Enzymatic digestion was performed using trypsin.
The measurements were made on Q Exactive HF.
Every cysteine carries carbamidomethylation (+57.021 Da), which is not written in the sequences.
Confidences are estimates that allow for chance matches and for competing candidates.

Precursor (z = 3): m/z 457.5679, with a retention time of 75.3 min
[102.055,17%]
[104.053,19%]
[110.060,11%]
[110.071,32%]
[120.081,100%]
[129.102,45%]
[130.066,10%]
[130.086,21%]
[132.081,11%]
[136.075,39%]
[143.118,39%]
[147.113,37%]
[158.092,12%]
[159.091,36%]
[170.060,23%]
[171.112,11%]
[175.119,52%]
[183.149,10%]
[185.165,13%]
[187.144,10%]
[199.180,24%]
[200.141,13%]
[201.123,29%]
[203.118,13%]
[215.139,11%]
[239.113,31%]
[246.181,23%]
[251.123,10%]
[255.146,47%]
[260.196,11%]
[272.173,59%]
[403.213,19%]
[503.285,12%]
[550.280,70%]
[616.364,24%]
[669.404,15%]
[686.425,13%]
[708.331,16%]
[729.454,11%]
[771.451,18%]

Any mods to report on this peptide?
No, none.

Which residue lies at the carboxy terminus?
Arginine, R.

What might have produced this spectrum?
THPSVEGIFMPR (0.99)

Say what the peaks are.
Imm-E 102.055, Imm-M 104.053, Imm-H 110.071, Imm-F 120.081, int(GI-CO) 143.118, y1-NH3+ 158.092, int(GI) 171.112, y1+ 175.119, b2+ 239.113, y2-NH3+ 255.146, y2+ 272.173, y3+ 403.213, y4+ 550.280, b7+ 708.331

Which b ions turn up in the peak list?
b2 and b7.